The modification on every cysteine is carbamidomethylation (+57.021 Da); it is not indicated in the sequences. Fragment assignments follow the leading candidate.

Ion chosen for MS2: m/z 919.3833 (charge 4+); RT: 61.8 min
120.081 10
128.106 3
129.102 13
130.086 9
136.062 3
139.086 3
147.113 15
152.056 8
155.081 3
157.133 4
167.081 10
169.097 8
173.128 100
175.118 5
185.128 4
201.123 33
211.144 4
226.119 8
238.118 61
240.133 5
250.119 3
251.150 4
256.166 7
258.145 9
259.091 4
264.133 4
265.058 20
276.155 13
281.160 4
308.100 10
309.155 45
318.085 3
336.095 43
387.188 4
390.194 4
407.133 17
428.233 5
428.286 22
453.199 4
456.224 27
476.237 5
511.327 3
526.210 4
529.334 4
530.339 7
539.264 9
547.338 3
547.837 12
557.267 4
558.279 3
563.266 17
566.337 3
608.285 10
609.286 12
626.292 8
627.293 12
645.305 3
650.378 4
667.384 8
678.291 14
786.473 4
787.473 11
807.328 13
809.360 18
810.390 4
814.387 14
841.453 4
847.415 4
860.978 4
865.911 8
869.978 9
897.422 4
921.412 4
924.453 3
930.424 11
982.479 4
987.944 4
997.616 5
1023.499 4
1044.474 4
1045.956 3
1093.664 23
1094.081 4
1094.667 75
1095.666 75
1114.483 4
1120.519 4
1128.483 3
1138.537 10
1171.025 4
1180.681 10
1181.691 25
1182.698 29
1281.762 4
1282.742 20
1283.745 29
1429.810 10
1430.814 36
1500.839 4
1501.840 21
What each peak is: 147.113 is y1 +K, 276.155 is y2 +E, 476.237 is y4 +AE, 563.266 is y5 +S, 678.291 is y6 +D, 807.328 is y7 +E, 1120.519 is y10 +EAL, 809.360 is y14^2, 865.911 is y15^2 +L, 930.424 is y16^2 +E, 987.944 is y17^2 +D, 201.123 is b2 +SL, 810.390 is b7, 924.453 is b8 +N, 1023.499 is b9 +V, 1138.537 is b10 +D, 129.102 is y1-H2O, 130.086 is y1-NH3, 258.145 is y2-H2O, 387.188 is y3-H2O, 921.412 is y16-H2O^2, 173.128 is a2
Putative peptide: SLEETLHNVDLS[Phospho]S[Phospho]DDELPRDEEALEDSAEEK
Chance of being right: 0.98
Share of listed intensity explained: 26%
Bonds covered: 16 of 30
Order taken from the database: S1-L2, E3-H7, L11-D14, P18-E21, E22-L24, A28-E29

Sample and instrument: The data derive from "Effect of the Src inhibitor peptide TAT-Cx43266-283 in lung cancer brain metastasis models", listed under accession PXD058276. Source species: Mus musculus. Lysis in 8 M urea/HEPES with phosphatase inhibitors, reduction with DTT, alkylation with iodoacetamide, immobilized trypsin digestion, AssayMAP Bravo desalting and TiO2 phosphopeptide enrichment; LC-MS/MS on a Q Exactive. Experimental condition: extract: phosphopeptides (titanium dioxide enrichment). Protease: trypsin. Acquisition instrument: Q Exactive.